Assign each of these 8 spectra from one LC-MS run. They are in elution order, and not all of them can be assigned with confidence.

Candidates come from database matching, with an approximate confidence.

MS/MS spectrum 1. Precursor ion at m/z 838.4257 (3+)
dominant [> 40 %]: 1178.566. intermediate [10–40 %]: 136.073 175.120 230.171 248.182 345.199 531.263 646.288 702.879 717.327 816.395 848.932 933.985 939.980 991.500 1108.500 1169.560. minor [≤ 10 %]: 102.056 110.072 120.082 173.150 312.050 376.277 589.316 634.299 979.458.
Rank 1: [+229.1629]-DADDAVYELNGK[+229.1629]ELC[+58.0055]GER
Match probability: 0.90
Close rivals: -
Neutral mass: 2512.255 Da
Peak assignments: immonium E = 102.06; y(1) = 175.12; cleaved tag = 230.17; b(1) = 345.20; b(3) = 531.26; b(4) = 646.29; b(5) = 717.33; b(6) = 816.40; b(13)^2 = 939.98; b(7) = 979.46; b(8) = 1108.50

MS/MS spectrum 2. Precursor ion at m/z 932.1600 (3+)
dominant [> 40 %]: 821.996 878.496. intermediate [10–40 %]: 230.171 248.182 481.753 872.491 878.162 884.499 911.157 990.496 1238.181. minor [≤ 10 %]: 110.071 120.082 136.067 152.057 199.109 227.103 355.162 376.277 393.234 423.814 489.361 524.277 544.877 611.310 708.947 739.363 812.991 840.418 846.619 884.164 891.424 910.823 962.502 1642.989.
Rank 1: (tmt)-YMSQM(ox)S(ph)VPEQAELEK(tmt)LK(tmt)
Match probability: 0.99
Close rivals: -
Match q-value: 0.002 | Neutral mass: 2793.458 Da | Order not fixed by the main ion series: M5-V7, P8-E9, Q10-E12, L13-E14
Peak assignments: cleaved tag = 230.17; internal PEQ = 355.16; y(1) = 376.28; b(1) = 393.23; y(3)^2 = 423.81; y(2) = 489.36; b(2) = 524.28; y(5)^2 = 544.88; b(3) = 611.31; y(8)^2 = 708.95; b(4) = 739.36; y(10)-H2O^2 = 812.99; y(10)^2 = 822.00; y(3) = 846.62; precursor-CH4SO^3 = 910.82; precursor-CH4SO^3 13C = 911.16; y(10) = 1642.99

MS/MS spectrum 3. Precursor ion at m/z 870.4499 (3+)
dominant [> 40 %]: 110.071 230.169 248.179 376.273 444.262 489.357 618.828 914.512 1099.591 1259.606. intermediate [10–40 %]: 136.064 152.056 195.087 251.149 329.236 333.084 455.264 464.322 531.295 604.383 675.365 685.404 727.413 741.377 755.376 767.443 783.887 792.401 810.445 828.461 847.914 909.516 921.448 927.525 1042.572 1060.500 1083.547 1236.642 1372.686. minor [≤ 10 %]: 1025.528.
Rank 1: [+229.1629]-VDSPVTVC[+58.0055]GDIHGQFYDLK[+229.1629]
Match probability: 0.90
Close rivals: -
Neutral mass: 2608.328 Da
Peak assignments: immonium H = 110.07; internal HG = 195.09; cleaved tag = 230.17; internal IH = 251.15; b(1) = 329.24; y(1) = 376.27; b(2) = 444.26; y(2) = 489.36; b(3) = 531.30; y(3) = 604.38; y(8)^2 = 618.83; y(9)^2 = 675.37; b(5) = 727.41; y(4) = 767.44; b(6)-H2O = 810.45; b(6) = 828.46; b(7)-H2O = 909.52; y(5) = 914.51; b(7) = 927.53; y(6) = 1042.57; y(7) = 1099.59; y(8) = 1236.64

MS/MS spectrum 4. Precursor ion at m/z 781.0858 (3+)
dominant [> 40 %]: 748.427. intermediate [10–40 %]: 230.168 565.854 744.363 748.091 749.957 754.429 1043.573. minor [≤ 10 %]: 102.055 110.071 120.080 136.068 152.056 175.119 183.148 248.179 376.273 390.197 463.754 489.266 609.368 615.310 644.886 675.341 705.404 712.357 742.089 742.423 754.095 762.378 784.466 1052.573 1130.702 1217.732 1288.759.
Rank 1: [+229.1629]-C[+58.0055]VWS[+79.9663]PLASPSTSILK[+229.1629]R
Match probability: 0.90
Close rivals: -
Neutral mass: 2340.236 Da
Peak assignments: y(1) = 175.12; cleaved tag = 230.17; y(8)^2 = 565.85; y(9)^2 = 609.37; y(10)^2 = 644.89; precursor-H3PO4^3 = 748.43; y(12)^2 = 749.96; y(13)-H3PO4^2 = 784.47; y(8) = 1130.70; y(9) = 1217.73; y(10) = 1288.76

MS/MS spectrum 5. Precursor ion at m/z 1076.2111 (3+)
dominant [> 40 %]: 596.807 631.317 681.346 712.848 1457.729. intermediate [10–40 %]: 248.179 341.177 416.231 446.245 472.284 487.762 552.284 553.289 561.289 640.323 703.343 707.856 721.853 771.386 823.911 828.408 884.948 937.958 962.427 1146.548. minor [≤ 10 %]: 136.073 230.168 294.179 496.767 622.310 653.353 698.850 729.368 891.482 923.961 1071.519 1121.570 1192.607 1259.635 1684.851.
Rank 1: [+229.1629]-ADHQPLTEASYVNLPTIALC[+58.0055]NTDSPLR
Match probability: 0.90
Close rivals: -
Neutral mass: 3225.611 Da
Peak assignments: immonium Y = 136.07; cleaved tag = 230.17; b(4)^2 = 341.18; b(2) = 416.23; b(6)^2 = 446.25; y(4) = 472.28; b(7)-H2O^2 = 487.76; b(7)^2 = 496.77; b(8)-H2O^2 = 552.28; b(3) = 553.29; b(8)^2 = 561.29; b(9)^2 = 596.81; b(10)-H2O^2 = 631.32; b(10)^2 = 640.32; a(4) = 653.35; b(4) = 681.35; b(11)-H2O^2 = 712.85; b(11)^2 = 721.85; b(12)^2 = 771.39; b(13)^2 = 828.41; b(14)^2 = 884.95; b(6) = 891.48; b(8) = 1121.57; b(9) = 1192.61

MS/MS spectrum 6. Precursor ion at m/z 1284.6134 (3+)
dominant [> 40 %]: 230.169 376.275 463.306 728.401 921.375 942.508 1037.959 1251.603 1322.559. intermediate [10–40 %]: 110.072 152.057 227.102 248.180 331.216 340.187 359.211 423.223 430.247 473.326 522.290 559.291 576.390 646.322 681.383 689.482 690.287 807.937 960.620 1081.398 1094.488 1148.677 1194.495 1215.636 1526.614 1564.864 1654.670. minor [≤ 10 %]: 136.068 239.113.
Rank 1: [+229.1629]-EAESC[+58.0055]DC[+58.0055]LQGFQLTHS[+79.9663]LGGGTGSGMGTLLISK[+229.1629]
Match probability: 0.50
Close rivals: [+229.1629]-EAESC[+58.0055]DC[+58.0055]LQGFQLTHSLGGGTGS[+79.9663]GMGTLLISK[+229.1629] [0.20]; [+229.1629]-EAESC[+58.0055]DC[+58.0055]LQGFQLTHSLGGGT[+79.9663]GSGMGTLLISK[+229.1629] [0.05]; [+229.1629]-EAESC[+58.0055]DC[+58.0055]LQGFQLT[+79.9663]HSLGGGTGSGMGTLLISK[+229.1629] [0.05]; other [0.20]
The peaks do not settle the modification site.
Neutral mass: 3850.818 Da
Peak assignments (top candidate): immonium H = 110.07; cleaved tag = 230.17; a(1) = 331.22; b(1) = 359.21; y(1) = 376.28; b(2) = 430.25; y(2) = 463.31; b(3) = 559.29; y(3) = 576.39; b(4) = 646.32; y(4) = 689.48; y(18)-H3PO4^2 = 942.51; y(7) = 960.62; y(9) = 1148.68; y(23)-H3PO4^2 = 1215.64; y(15) = 1564.86

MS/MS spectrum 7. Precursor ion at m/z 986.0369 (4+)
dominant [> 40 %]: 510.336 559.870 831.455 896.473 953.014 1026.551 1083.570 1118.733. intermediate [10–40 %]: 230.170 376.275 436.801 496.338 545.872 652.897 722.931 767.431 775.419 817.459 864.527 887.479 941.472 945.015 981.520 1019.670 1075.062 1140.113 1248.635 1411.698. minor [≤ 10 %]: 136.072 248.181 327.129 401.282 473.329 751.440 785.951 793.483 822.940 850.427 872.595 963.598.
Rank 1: [+229.1629]-K[+229.1629]ITAFVPNDGC[+58.0055]LNFIEENDEVLVAGFGRK[+229.1629]
Match probability: 0.90
Close rivals: -
Neutral mass: 3940.118 Da
Peak assignments: cleaved tag = 230.17; internal PND = 327.13; y(1) = 376.28; b(3)^2 = 401.28; b(4)^2 = 436.80; b(5)^2 = 510.34; b(6)^2 = 559.87; y(10)^2 = 652.90; b(9)^2 = 722.93; b(10)^2 = 751.44; y(12)^2 = 767.43; y(5) = 793.48; b(11)-H2O^2 = 822.94; y(6) = 864.53; b(4) = 872.60; y(14)^2 = 896.47; y(15)^2 = 953.01; y(7) = 963.60; precursor-H2O^4 = 981.52; b(5) = 1019.67; y(16)^2 = 1026.55; y(17)-NH3^2 = 1075.06; y(17)^2 = 1083.57; b(6) = 1118.73; b(16)^2 = 1140.11

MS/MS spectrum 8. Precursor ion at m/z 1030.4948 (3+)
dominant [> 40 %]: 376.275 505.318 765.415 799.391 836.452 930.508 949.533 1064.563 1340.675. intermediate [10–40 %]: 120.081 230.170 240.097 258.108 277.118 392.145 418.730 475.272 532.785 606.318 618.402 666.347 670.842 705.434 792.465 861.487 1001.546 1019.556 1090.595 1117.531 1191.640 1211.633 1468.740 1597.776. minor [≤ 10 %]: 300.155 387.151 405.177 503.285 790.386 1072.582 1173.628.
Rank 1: [+229.1629]-LC[+58.0055]YVALDFEQEMATAASS[+79.9663]SSLEK[+229.1629]
Match probability: 0.80
Close rivals: other [0.20]
Neutral mass: 3088.463 Da
Peak assignments: immonium F = 120.08; cleaved tag = 230.17; internal ALD = 300.16; y(1) = 376.28; internal EQE = 387.15; internal DFE = 392.15; internal FEQ = 405.18; y(2) = 505.32; y(3) = 618.40; y(4) = 705.43; y(5) = 792.47; y(6)-H3PO4 = 861.49; y(8)-H3PO4 = 1019.56; y(9)-H3PO4 = 1090.60; y(8) = 1117.53; y(10)-H3PO4 = 1191.64

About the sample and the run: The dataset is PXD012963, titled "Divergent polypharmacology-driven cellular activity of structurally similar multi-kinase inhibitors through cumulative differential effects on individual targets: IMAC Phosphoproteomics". Organism: Homo sapiens. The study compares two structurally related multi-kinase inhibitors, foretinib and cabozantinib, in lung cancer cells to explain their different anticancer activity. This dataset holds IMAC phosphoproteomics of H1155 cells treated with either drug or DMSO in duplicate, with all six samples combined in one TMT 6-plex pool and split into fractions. Experimental condition: strain: NCI-H1155; material: cells; health: lung cancer cell line; dose: 1 µM; time: 3 h; extract: IMAC phosphopeptide enrichment; tmt channels: DMSO vehicle, foretinib, cabozantinib (duplicates each). Enzyme used for proteolysis: trypsin. Acquisition instrument: Q Exactive.